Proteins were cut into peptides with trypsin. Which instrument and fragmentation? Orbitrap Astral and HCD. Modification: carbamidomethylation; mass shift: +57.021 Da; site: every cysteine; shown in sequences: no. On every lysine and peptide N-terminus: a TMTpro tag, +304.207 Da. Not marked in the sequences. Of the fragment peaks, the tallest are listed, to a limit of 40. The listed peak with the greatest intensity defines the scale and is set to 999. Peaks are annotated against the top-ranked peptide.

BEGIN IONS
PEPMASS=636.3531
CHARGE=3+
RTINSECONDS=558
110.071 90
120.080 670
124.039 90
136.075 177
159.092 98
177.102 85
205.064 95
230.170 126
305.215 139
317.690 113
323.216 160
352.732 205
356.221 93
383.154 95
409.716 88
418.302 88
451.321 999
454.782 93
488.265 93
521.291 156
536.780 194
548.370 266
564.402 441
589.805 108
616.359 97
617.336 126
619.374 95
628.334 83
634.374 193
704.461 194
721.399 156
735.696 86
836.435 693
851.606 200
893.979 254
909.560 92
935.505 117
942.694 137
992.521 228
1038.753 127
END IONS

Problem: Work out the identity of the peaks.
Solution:
- 120.080: Imm-F
- 205.064: int GM(+15.99)
- 305.215: whole tag
- 356.221: y3++
- 451.321: y1
- 521.291: b2
- 564.402: y2
- 616.359: b3-H2O
- 628.334: y9-H2O++
- 634.374: b3
- 704.461: y4-CH4SO
- 721.399: b4
- 836.435: b5
- 935.505: b6
- 992.521: b7

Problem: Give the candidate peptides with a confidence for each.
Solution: ESISDVGFGM(+15.99)LK, probability 0.99

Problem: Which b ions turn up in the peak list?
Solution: b2, b3, b4, b5, b6 and b7.

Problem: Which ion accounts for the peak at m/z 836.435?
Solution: The peak at m/z 836.435 comes from b5, that is, the first 5 residues (ESISD), charge 1+.